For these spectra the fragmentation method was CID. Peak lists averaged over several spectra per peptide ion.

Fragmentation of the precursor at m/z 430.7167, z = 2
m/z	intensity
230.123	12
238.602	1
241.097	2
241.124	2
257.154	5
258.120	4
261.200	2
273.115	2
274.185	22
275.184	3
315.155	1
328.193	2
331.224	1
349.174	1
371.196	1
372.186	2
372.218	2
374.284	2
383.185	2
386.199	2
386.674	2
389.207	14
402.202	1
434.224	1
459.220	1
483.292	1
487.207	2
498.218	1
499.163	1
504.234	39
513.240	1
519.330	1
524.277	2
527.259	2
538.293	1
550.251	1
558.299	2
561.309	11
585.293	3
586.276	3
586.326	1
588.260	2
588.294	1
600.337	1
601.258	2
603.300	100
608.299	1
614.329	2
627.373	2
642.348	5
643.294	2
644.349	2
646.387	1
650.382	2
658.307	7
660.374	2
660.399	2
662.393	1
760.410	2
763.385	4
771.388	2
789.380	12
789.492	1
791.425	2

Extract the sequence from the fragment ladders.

In neutral form, the 2+ precursor at m/z 430.7167 has a mass of 859.419 Da.

Stepping through the y ions from the C-terminus, beginning from water plus a proton (19.018):
y2 274.185: +255.167 = possibly R + V
y3 389.207: +115.022 = D
y4 504.234: +115.027 = D
y5 603.300: +99.066 = V
y6 789.380: +186.080 = W
Interval from the last y ion to the full peptide (MH+): 71.05 = A

The steps fix AWVDD[255.167 Da], where a mass stands for residues that they leave open.

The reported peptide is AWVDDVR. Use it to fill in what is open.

- VR: calculated 255.170, observed 255.167
Calculated mass 859.419 Da; observed 859.419 Da.

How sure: 99%
Interpreted peaks: 230.123 [a2], 257.154 [y2-NH3], 258.120 [b2], 274.185 [y2], 275.184 [y2 M+1], 371.196 [y3-H2O], 372.186 [y3-NH3], 386.674 [y6-NH3²⁺], 389.207 [y3], 487.207 [y4-NH3], 504.234 [y4], 585.293 [y5-H2O], 586.276 [y5-NH3], 603.300 [y5], 789.380 [y6]